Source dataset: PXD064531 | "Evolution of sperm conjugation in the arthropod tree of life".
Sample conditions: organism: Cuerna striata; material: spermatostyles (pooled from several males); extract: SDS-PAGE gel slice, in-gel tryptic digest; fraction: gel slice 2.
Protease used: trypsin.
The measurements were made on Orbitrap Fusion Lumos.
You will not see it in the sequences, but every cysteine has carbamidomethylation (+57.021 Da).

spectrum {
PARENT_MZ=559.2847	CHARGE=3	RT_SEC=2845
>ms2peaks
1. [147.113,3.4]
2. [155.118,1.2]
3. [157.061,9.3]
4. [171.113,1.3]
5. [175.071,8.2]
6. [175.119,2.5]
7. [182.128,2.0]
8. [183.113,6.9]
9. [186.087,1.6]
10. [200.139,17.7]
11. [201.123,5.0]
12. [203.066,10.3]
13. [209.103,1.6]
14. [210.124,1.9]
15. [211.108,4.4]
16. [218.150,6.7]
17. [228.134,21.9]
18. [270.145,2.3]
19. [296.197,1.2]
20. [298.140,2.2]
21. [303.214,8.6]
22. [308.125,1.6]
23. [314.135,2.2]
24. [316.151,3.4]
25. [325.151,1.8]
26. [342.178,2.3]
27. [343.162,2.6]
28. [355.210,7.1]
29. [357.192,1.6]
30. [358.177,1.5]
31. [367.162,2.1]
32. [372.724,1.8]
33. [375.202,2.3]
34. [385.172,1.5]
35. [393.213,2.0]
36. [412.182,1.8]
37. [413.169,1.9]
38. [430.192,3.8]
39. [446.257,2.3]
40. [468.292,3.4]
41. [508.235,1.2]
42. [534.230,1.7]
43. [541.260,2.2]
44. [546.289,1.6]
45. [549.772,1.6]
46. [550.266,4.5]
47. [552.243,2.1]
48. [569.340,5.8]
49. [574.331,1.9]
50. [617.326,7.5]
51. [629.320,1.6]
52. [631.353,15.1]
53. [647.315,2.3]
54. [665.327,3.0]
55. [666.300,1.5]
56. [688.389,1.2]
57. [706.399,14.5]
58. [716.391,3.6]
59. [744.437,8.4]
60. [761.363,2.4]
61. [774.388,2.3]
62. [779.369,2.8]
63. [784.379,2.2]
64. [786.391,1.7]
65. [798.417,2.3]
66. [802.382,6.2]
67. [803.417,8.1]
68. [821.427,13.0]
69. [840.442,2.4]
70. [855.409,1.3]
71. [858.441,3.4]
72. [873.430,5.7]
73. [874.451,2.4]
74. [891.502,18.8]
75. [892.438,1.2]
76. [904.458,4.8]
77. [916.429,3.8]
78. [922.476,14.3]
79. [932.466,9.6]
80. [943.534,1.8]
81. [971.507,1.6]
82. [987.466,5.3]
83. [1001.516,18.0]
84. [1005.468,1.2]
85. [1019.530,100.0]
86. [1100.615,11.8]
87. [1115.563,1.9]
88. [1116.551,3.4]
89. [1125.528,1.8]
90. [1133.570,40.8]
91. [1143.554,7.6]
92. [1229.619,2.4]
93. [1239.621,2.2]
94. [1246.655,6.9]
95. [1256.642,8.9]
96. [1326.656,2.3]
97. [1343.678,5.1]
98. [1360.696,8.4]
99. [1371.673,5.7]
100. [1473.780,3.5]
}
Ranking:
* SDLNINPTDHTIHAK: 99%
Precursor mass error: -0.2 ppm; Explained intensity: 61%; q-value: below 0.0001; Source protein: Uncharacterized protein (g.14506, A0A1B6FAK4); Location: 22-36
Fragment ions:
ion	m/z
y1	147.113
a2	175.071
y2-H2O	200.139
y2-NH3	201.123
b2	203.066
HA internal	209.103
y2	218.150
LN internal	228.134
b3-H2O	298.140
PTD internal	314.135
b3	316.151
NIN internal	342.178
DLN internal	343.162
y3	355.210
b4-H2O	412.182
b4-NH3	413.169
b4	430.192
y4	468.292
PTDHT internal	552.243
y5	569.340
PTDHTI internal	665.327
y6-H2O	688.389
y6	706.399
y14-NH3 2+	786.391
y7-H2O	803.417
y7	821.427
y8-H2O	904.458
y8	922.476
y9-H2O	1001.516
y9	1019.530
y10-H2O	1115.563
y10-NH3	1116.551
y10	1133.570
y11-NH3	1229.619
y11	1246.655
y12-NH3	1343.678
y12	1360.696
y13	1473.780
Likely interfering peptide: ANESVAELER/2 at m/z 559.28, with y1 175.119, b2 186.087, y4 546.289, y5 617.326, y6 716.391, y8 932.466